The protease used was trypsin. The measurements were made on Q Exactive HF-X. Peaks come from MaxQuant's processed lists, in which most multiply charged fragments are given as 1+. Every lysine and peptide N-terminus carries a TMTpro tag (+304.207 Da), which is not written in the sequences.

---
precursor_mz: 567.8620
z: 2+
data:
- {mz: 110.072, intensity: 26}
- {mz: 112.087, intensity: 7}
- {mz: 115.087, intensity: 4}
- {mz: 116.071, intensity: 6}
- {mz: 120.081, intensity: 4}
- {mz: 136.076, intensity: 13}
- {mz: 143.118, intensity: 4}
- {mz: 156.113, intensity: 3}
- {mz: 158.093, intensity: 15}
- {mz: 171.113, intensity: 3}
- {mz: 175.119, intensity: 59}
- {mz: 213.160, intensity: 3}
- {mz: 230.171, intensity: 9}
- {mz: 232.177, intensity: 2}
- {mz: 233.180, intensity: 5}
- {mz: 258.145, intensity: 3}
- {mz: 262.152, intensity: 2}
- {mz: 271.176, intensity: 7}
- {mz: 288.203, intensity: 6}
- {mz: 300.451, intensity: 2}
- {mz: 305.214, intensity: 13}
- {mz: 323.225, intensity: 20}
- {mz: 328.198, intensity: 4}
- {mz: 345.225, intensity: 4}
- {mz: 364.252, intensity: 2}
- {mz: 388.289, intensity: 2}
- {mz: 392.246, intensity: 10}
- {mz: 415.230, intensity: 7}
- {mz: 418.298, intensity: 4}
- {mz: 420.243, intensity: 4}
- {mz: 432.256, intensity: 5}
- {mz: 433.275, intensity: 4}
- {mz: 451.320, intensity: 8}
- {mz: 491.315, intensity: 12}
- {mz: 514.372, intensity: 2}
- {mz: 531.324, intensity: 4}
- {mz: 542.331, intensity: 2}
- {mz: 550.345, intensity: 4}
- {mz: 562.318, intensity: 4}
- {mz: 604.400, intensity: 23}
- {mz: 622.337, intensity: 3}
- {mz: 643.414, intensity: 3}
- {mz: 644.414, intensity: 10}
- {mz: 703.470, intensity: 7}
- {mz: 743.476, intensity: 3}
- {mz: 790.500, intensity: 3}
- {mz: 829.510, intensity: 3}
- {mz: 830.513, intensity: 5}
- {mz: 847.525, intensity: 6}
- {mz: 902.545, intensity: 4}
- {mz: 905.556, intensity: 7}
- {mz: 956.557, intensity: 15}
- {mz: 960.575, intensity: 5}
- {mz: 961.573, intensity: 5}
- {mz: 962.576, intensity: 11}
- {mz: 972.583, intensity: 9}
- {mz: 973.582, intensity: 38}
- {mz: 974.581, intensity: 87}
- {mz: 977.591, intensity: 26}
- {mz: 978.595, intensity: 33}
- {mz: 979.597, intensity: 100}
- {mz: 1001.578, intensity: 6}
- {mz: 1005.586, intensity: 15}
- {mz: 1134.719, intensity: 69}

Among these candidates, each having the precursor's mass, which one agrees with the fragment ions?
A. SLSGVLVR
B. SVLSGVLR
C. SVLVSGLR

Option: C; peptide: SVLVSGLR. b and y ions with a match: 3 for A, 9 for B and 13 for C.

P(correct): 0.99
Fragment ions: 112.09 = immonium R-17 | 158.09 = y1-17 | 175.12 = y1 | 258.15 = SGL internal | 271.18 = y2-17 | 288.20 = y2 | 305.21 = cleaved tag | 328.20 = y3-17 | 345.23 = y3 | 364.25 = a1 | 392.25 = b1 | 415.23 = y4-17 | 432.26 = y4 | 491.32 = b2 | 531.32 = y5 | 604.40 = b3 | 644.41 = y6 | 703.47 = b4 | 743.48 = y7 | 790.50 = b5 | 829.51 = b6-18 | 847.53 = b6 | 1134.72 = precursor